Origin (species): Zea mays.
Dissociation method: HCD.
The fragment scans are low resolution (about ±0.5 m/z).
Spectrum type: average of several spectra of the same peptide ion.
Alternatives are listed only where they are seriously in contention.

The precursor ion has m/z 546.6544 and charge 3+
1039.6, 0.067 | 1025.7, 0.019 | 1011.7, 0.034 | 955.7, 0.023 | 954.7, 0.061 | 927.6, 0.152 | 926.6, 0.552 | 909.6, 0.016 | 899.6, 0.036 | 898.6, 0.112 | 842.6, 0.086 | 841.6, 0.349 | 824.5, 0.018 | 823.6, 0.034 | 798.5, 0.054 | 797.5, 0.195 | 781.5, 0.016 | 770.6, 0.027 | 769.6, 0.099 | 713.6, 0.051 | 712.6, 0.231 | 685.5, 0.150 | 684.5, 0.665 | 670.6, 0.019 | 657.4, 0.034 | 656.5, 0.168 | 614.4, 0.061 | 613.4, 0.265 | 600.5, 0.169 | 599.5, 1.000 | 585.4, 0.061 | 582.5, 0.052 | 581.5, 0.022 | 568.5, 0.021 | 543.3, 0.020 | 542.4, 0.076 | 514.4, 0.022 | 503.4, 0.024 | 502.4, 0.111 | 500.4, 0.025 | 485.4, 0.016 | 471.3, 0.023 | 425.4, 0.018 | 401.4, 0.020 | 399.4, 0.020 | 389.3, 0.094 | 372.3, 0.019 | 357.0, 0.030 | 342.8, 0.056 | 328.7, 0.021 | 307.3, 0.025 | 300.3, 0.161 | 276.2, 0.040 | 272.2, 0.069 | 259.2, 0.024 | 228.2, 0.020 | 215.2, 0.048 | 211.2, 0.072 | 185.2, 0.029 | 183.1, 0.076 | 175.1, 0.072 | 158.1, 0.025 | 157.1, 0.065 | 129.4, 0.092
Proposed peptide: RAWGAAAIELPLLTR
Match confidence: 99%
Modified residues: none
Theoretical neutral mass: 1636.9413 Da
Explained intensity: 88%
Backbone bonds with an ion: 12 of 14
Residues the ladder does not order: R1-A2, W3-G4
Fragment ions:
175.1,y1 +R
276.2,y2 +T
389.3,y3 +L
502.4,y4 +L
599.5,y5 +P
300.3,y5++
712.6,y6 +L
357.0,y6++
841.6,y7 +E
954.7,y8 +I
1025.7,y9 +A
228.2,b2 +RA
471.3,b4 +WG
542.4,b5 +A
613.4,b6 +A
307.3,b6++
684.5,b7 +A
342.8,b7++
797.5,b8 +I
926.6,b9 +E
1039.6,b10 +L
259.2,y2-NH3
581.5,y5-H2O
582.5,y5-NH3
823.6,y7-H2O
211.2,b2-NH3
514.4,a5
585.4,a6
656.5,a7
769.6,a8
898.6,a9
503.4,y4 iso1
543.3,b5 iso1
600.5,y5 iso1
614.4,b6 iso1
685.5,b7 iso1
713.6,y6 iso1
798.5,b8 iso1
824.5,y7-H2O iso1
842.6,y7 iso1
927.6,b9 iso1
955.7,y8 iso1